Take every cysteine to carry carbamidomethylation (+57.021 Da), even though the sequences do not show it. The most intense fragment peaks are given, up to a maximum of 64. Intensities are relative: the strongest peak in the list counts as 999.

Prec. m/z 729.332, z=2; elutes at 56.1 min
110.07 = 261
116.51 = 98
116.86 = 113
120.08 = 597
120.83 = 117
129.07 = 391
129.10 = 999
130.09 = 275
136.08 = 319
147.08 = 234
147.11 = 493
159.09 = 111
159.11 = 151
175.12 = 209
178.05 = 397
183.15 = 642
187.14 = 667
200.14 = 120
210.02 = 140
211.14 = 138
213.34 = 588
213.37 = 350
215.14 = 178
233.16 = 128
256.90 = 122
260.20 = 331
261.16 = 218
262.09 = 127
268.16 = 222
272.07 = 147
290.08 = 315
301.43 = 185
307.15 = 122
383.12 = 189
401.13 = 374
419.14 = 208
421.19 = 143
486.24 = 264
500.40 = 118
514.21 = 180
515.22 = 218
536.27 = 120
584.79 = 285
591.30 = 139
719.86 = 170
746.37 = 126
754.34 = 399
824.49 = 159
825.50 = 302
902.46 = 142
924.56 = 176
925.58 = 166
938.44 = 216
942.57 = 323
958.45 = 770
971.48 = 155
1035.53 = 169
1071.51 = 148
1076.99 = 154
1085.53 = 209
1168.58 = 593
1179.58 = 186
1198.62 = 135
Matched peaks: 147.11 (y1) | 307.15 (y2) | 421.19 (y3) | 591.30 (y5) | 754.34 (y6) | 958.45 (y8) | 536.27 (y9^2) | 1168.58 (y10) | 584.79 (y10^2) | 290.08 (b2) | 129.10 (y1-H2O) | 130.09 (y1-NH3) | 272.07 (b2-H2O) | 262.09 (a2) | 268.16 (internal-PIG) | 120.08 (immonium F) | 136.08 (immonium Y)
Putative IDs:
1. ECPIGFYGLNCK (confident)
Formula: C64H96N16O19S2
Calculated mass: 1456.6479 Da
Explained intensity: 37%
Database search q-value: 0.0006
Residues the ladder does not order: E1-C2, G5-F6, G8-L9

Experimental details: The sample is from Danio rerio. Digestion was done with trypsin. The instrument was Q Exactive HF, and the fragmentation method was HCD.